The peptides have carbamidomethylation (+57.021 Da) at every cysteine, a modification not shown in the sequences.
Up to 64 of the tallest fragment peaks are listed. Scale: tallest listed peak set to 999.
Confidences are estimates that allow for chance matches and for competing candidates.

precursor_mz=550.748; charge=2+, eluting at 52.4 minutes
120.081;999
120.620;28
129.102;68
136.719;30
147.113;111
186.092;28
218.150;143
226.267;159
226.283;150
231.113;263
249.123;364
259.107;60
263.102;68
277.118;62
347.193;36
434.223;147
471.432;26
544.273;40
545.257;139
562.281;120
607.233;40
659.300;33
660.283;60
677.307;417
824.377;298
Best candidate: EFFDQSEAK 0.99
Modified residues: none
Formula: C49H69N11O18
Calculated mass: 1099.4822 Da
Matched intensity: 81%
Cleavages seen: 7 of 8
From protein: Uncharacterized protein (CHLRE_01g011000v5, A8HP90)
Position in protein: 167-175
Protein's organism: Chlamydomonas reinhardtii
Precursor neutral mass: 1099.481 Da
Fragment ions: 120.081 = immonium F | 129.102 = y1-H2O | 147.113 = y1 | 218.150 = y2 | 249.123 = a2 | 259.107 = b2-H2O | 263.102 = FD internal | 277.118 = b2 | 347.193 = y3 | 434.223 = y4 | 544.273 = y5-H2O | 545.257 = y5-NH3 | 562.281 = y5 | 659.300 = y6-H2O | 660.283 = y6-NH3 | 677.307 = y6 | 824.377 = y7

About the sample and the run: The study covers Synechocystis sp. PCC 6803 and Chlamydomonas reinhardtii. Experimental condition: extract: co-immunoprecipitation eluate, in-gel trypsin digest. The digesting enzyme was trypsin. Fragmented by HCD.